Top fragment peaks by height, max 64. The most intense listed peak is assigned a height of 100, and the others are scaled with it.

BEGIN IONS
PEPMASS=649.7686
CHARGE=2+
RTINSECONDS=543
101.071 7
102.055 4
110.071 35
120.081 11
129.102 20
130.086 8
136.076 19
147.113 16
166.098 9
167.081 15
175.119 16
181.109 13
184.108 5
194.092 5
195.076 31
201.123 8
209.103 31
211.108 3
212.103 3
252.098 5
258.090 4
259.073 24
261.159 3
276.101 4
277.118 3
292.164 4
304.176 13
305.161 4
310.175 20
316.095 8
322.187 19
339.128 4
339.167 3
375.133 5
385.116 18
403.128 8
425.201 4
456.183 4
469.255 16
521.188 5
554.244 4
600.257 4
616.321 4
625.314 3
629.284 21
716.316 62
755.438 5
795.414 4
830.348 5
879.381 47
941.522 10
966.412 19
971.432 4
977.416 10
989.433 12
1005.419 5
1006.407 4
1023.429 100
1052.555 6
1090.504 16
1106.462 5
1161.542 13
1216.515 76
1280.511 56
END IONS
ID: QM[Oxidation]GSYSC[Carbamidomethyl]FFR (confident, 99%)
Formula: C56H79N15O17S2; Monoisotopic mass: 1297.5220 Da; Precursor mass error: +0.5 ppm; Backbone bonds with an ion: 8 of 9; Order not fixed by the main ion series: Q1-M2
Matched peaks: 101.071 = a1, 120.081 = immonium F, 136.076 = immonium Y, 175.119 = y1, 212.103 = b2-CH4SO, 258.090 = b2-H2O, 259.073 = b2-NH3, 276.101 = b2, 304.176 = y2-H2O, 305.161 = y2-NH3, 316.095 = b3-NH3, 322.187 = y2, 403.128 = b4-NH3, 469.255 = y3, 629.284 = y4, 716.316 = y5, 879.381 = y6, 966.412 = y7, 1005.419 = y8-H2O, 1006.407 = y8-NH3, 1023.429 = y8

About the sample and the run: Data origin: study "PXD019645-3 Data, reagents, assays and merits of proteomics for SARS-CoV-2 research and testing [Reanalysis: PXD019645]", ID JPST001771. Proteins were digested with trypsin. Which instrument? Orbitrap Fusion Lumos.